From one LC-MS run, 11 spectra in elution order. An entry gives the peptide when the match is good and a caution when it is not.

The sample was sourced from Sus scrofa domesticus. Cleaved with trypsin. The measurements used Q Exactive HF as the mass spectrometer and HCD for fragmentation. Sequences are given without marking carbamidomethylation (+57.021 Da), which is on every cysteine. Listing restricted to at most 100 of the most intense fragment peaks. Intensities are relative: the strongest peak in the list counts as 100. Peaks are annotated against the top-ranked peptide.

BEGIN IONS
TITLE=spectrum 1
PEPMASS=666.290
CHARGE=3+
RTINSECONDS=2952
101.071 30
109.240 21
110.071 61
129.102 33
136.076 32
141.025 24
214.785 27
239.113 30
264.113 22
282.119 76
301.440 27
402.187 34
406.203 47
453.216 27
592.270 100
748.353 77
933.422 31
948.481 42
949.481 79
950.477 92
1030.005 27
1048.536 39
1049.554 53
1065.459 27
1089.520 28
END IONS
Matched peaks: 406.20: y_4, 592.27: y_6 +GE, 748.35: y_8 +GV, 933.42: y_10 +GQ, 101.07: imm. Q
Ranking:
#1 ERDWTSQCGQGVGEGSSR picked at isotope +1 - toss-up
Precursor neutral mass: 1995.848 Da (M+1 peak)

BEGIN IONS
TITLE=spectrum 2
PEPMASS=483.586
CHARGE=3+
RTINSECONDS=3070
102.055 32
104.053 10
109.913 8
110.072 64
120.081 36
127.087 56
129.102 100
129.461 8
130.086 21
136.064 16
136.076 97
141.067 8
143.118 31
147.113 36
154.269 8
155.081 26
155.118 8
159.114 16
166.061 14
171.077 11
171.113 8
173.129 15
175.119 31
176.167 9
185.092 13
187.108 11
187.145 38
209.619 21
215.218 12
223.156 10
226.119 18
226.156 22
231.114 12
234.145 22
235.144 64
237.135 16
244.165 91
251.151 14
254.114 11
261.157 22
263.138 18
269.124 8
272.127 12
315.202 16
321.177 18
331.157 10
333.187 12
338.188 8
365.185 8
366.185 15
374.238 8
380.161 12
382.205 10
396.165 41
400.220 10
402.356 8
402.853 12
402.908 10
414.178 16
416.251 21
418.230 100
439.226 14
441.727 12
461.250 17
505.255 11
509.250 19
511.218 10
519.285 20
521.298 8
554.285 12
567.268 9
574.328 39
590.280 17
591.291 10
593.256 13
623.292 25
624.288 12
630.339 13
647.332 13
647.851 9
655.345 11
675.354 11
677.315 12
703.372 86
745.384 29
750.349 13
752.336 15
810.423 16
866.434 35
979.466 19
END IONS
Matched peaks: 147.11: y_1 +K, 244.17: y_2 +P, 315.20: y_3 +A, 416.25: y_4 +T, 630.34: y_6 +DV, 979.47: y_9 +GEY, 554.29: y_10 2+ +K, 647.33: y_12 2+ +SV, 155.08: b_2 +GP, 235.14: b_5 2+ +SVK, 655.35: b_7 +GE, 567.27: b_11 2+, 129.10: y_1-H2O, 130.09: y_1-NH3, 226.16: y_2-H2O, 127.09: a_2, 102.06: imm. E, 136.08: imm. Y
Ranking:
#1 GPSVKGEYDVTAPK picked at isotope +1 - near certain
Intensity explained: 33%
Bond coverage: 9 of 13
Precursor neutral mass: 1447.736 Da (M+1 peak)
Stretches of unproven order: G1-P2, S3-V4, G6-E7, D9-V10

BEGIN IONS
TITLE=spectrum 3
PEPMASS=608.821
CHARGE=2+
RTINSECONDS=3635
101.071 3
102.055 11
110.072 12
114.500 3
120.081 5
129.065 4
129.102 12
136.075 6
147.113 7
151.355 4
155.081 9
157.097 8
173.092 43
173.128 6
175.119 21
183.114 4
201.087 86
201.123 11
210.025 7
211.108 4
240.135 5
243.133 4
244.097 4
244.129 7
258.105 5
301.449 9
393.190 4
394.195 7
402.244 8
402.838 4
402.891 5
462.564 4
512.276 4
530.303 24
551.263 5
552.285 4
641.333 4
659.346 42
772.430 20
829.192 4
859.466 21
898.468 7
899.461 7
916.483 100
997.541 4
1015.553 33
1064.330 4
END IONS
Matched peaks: 175.12: y_1 +R, 402.24: y_3 +QV, 530.30: y_4 +Q, 659.35: y_5 +E, 772.43: y_6 +L, 859.47: y_7 +S, 916.48: y_8 +G, 1015.55: y_9 +V, 201.09: b_2 +AE, 641.33: y_5-H2O, 898.47: y_8-H2O, 899.46: y_8-NH3, 997.54: y_9-H2O, 173.09: a_2, 129.10: internal VG-CO, 157.10: internal VG, 173.13: internal SL-CO, 183.11: internal SL-H2O, 201.12: internal SL, 243.13: internal LE, 244.13: internal VGS, 101.07: imm. Q, 102.06: imm. E
Ranking:
#1 AEVGSLEQQVR picked at isotope +1 - near certain
Intensity explained: 79%
Bond coverage: 8 of 10
Species: Sus scrofa
Precursor neutral mass: 1215.627 Da (M+1 peak)
Stretches of unproven order: A1-E2, Q9-V10

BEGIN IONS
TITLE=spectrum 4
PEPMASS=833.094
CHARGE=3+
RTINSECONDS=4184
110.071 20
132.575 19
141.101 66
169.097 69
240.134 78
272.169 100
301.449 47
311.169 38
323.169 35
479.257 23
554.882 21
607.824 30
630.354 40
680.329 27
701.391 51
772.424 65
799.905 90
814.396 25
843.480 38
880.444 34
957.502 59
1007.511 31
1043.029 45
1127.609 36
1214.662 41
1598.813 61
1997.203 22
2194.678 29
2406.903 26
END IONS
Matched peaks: 272.17: y_2 +PR, 630.35: y_5 +TKE, 701.39: y_6 +A, 772.42: y_7 +A, 957.50: y_9 +NA, 479.26: y_9 2+, 1127.61: y_11 +GL, 1214.66: y_12 +S, 607.82: y_12 2+, 1598.81: y_16, 799.91: y_16 2+, 1007.51: y_21 2+, 1043.03: y_22 2+ +A, 169.10: b_2 +AP, 240.13: b_3 +A, 311.17: b_4 +A, 680.33: b_9-H2O, 880.44: b_11-H2O, 141.10: a_2
Ranking:
#1 APAATAGGTSLPASESGLNAAATKEPR picked at isotope +1 - near certain
Intensity explained: 78%
Bond coverage: 13 of 26
Precursor neutral mass: 2496.260 Da (M+1 peak)
Stretches of unproven order: A1-P2, G7-L11, P12-E15, G17-L18, N19-A20, T23-E25, P26-R27

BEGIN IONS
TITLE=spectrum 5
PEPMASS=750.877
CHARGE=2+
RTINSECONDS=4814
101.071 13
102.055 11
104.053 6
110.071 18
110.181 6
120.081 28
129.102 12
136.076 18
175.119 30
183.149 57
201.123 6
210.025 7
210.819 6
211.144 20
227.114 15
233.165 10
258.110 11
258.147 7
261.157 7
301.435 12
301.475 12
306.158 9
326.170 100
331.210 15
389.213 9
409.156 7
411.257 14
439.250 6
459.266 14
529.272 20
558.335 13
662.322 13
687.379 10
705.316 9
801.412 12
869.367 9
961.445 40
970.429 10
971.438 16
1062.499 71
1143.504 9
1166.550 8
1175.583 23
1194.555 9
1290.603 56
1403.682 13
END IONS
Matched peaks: 175.12: y_1 +R, 331.21: y_3 +GV, 459.27: y_4 +Q, 558.34: y_5 +V, 687.38: y_6 +E, 801.41: y_7 +N, 961.45: y_8 +C, 1062.50: y_9 +T, 1175.58: y_10 +I, 1290.60: y_11 +D, 1403.68: y_12 +L, 211.14: b_2 +PL, 326.17: b_3 +D, 439.25: b_4 +I, 183.15: a_2, 411.26: a_4, 101.07: imm. Q, 102.06: imm. E
Ranking:
#1 PLDITCNEVQGVR - near certain
Intensity explained: 63%
Bond coverage: 11 of 12
Precursor neutral mass: 1499.739 Da
Stretches of unproven order: G11-V12

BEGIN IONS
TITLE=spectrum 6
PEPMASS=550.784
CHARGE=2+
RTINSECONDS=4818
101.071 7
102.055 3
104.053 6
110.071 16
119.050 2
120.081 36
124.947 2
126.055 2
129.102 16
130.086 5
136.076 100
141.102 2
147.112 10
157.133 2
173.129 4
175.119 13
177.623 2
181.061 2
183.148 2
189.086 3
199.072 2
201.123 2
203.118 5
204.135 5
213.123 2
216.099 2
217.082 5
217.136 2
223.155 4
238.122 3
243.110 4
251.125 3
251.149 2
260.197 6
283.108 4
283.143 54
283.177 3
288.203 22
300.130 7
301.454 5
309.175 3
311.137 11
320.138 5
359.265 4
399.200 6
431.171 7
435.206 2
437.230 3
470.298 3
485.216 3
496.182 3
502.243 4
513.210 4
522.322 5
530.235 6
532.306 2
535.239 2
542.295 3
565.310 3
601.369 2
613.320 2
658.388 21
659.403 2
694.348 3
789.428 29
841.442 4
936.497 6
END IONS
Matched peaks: 147.11: y_1 +K, 260.20: y_2 +L, 359.27: y_3 +V, 601.37: y_5 +NQ, 658.39: y_6 +G, 789.43: y_7 +M, 936.50: y_8 +F, 311.14: b_2 +YF, 129.10: y_1-H2O, 130.09: y_1-NH3, 470.30: y_4-NH3, 283.14: a_2, 243.11: internal NQ, 300.13: internal GNQ, 399.20: internal GNQV, 431.17: internal MGNQ, 101.07: imm. Q, 104.05: imm. M, 120.08: imm. F, 136.08: imm. Y
Ranking:
#1 YFMGNQVLK picked at isotope +1 - near certain
Intensity explained: 65%
Bond coverage: 7 of 8
Precursor neutral mass: 1099.553 Da (M+1 peak)
Stretches of unproven order: N5-Q6

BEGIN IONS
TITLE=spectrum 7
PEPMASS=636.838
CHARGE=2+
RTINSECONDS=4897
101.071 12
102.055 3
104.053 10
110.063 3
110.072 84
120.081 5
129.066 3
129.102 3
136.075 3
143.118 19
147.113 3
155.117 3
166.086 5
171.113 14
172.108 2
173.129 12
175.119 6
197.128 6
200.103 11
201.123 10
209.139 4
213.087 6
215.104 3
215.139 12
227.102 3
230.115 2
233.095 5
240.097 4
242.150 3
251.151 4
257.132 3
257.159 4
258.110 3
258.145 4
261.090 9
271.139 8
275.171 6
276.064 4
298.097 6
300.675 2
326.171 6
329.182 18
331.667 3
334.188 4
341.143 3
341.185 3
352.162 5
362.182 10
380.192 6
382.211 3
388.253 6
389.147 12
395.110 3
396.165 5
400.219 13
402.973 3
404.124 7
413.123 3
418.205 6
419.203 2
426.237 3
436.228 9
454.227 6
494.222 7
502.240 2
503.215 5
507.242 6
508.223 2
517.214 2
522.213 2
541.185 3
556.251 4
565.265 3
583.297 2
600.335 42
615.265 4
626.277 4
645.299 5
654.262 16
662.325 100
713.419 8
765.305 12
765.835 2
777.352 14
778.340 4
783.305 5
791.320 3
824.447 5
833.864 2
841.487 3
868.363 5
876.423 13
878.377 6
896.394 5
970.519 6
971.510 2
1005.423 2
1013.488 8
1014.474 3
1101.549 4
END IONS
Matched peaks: 147.11: y_1 +K, 275.17: y_2 +Q, 388.25: y_3 +I, 600.34: y_5 +PD, 300.68: y_5 2+, 713.42: y_6 +I, 841.49: y_7 +Q, 970.52: y_8 +E, 1101.55: y_9 +M, 171.11: b_2 +AV, 129.10: y_1-H2O, 257.16: y_2-H2O, 258.15: y_2-NH3, 824.45: y_7-NH3, 143.12: a_2, 101.07: imm. Q, 102.06: imm. E, 104.05: imm. M
Ranking:
#1 AVMEQIPDIQK picked at isotope +1 - near certain
Intensity explained: 20%
Bond coverage: 8 of 10
Precursor neutral mass: 1271.661 Da (M+1 peak)
Stretches of unproven order: A1-V2, P7-D8

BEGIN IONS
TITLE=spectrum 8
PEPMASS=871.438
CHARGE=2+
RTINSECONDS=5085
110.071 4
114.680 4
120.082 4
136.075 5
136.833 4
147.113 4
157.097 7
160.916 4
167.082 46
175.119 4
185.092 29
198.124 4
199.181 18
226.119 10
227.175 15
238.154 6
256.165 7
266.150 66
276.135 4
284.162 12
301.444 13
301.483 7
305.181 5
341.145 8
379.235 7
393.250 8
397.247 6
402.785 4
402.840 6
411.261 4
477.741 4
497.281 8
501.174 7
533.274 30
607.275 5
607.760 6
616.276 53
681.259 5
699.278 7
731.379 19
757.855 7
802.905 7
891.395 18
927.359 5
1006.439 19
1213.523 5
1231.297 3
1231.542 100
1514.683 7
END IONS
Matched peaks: 147.11: y_1 +K, 305.18: y_3 +GT, 533.27: y_5 +PM, 731.38: y_7 +PT, 891.40: y_8 +C, 1006.44: y_9 +D, 1231.54: y_11 +PQ, 616.28: y_11 2+, 1514.68: y_14 +PSV, 757.86: y_14 2+, 227.18: b_2 +IL, 411.26: b_4 +PS, 1213.52: y_11-H2O, 607.28: y_11-H2O 2+, 607.76: y_11-NH3 2+, 393.25: b_4-H2O, 199.18: a_2, 157.10: internal PS-CO, 167.08: internal PS-H2O, 185.09: internal PS, 198.12: internal PQ-CO, 226.12: internal PQ, 266.15: internal PSV-H2O, 284.16: internal PSV, 341.15: internal PQD, 397.25: internal LPSV, 501.17: internal PQDC, 699.28: internal PQDCPT
Ranking:
#1 ILPSVPQDCPTPMGTK picked at isotope +1 - near certain
Intensity explained: 82%
Bond coverage: 9 of 15
Precursor neutral mass: 1740.861 Da (M+1 peak)
Stretches of unproven order: P3-S4, P6-Q7, P10-T11, P12-M13, G14-T15

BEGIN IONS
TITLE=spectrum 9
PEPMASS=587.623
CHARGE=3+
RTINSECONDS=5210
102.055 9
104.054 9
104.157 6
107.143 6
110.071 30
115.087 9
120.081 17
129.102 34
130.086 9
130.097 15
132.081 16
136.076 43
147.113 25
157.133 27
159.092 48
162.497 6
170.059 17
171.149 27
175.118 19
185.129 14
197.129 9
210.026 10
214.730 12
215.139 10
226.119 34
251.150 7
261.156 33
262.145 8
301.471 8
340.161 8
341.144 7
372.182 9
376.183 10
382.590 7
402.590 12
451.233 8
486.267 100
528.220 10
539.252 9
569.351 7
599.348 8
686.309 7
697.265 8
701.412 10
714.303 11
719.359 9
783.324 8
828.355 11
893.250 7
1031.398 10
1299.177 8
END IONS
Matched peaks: 147.11: y_1 +K, 261.16: y_2 +N, 486.27: y_4 +PQ, 599.35: y_5 +I, 714.30: b_5, 828.36: b_6 +N, 129.10: y_1-H2O, 130.09: y_1-NH3, 372.18: y_3-NH3, 697.27: b_5-NH3, 1031.40: b_8-NH3, 686.31: a_5, 226.12: internal PQ, 340.16: internal PQN, 528.22: internal FNHE, 102.06: imm. E, 110.07: imm. H, 120.08: imm. F, 136.08: imm. Y, 159.09: imm. W
Ranking:
#1 WFNHENYGLIPQNK picked at isotope +1 - very likely
Intensity explained: 58%
Bond coverage: 6 of 13
Precursor neutral mass: 1759.847 Da (M+1 peak)
Stretches of unproven order: W1-E5, Y7-L9, P11-Q12

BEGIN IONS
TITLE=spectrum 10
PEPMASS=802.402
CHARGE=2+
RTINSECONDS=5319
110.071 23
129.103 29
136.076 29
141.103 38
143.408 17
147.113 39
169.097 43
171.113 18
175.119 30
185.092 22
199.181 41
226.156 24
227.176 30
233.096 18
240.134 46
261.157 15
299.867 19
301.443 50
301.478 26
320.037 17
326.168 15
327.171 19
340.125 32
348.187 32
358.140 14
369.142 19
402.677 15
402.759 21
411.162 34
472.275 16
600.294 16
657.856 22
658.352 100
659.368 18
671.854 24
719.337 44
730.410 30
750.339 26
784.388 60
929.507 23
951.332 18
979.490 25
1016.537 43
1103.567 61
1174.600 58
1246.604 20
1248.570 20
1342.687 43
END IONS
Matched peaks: 175.12: y_1 +R, 659.37: y_5, 730.41: y_6 +A, 929.51: y_8 +QA, 1016.54: y_9 +S, 1103.57: y_10 +S, 1174.60: y_11 +A, 1342.69: y_13 +PA, 671.85: y_13 2+, 358.14: b_3 +MEP, 411.16: b_4-H2O, 233.10: a_2, 240.13: internal PAA
Ranking:
#1 MEPAASSQAALEELR picked at isotope +1 - very likely
Intensity explained: 31%
Bond coverage: 9 of 14
Species: Sus scrofa
Precursor neutral mass: 1602.789 Da (M+1 peak)
Stretches of unproven order: M1-E2, Q8-A9, L11-L14

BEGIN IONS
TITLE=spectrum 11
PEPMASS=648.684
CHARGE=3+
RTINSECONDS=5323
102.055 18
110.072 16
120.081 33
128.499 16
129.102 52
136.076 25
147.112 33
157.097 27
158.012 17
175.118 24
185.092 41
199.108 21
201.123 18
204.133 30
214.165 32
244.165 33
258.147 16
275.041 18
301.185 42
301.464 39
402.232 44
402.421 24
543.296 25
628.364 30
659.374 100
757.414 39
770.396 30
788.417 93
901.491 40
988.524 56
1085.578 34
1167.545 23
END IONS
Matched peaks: 147.11: y_1 +K, 244.17: y_2 +P, 301.19: y_3 +G, 402.23: y_4 +T, 659.37: y_7 +GTV, 788.42: y_8 +E, 901.49: y_9 +L, 988.52: y_10 +S, 1085.58: y_11 +P, 543.30: y_11 2+, 258.15: b_5 2+, 628.36: b_6 +I, 757.41: b_7 +E, 129.10: y_1-H2O, 770.40: y_8-H2O, 157.10: internal PS-CO, 185.09: internal PS, 199.11: internal TP, 201.12: internal SL, 102.06: imm. E
Ranking:
#1 GTKLDIETPSLEGTVTGPK picked at isotope +1 - near certain
Intensity explained: 73%
Bond coverage: 12 of 18
Precursor neutral mass: 1943.030 Da (M+1 peak)
Stretches of unproven order: G1-D5, G13-V15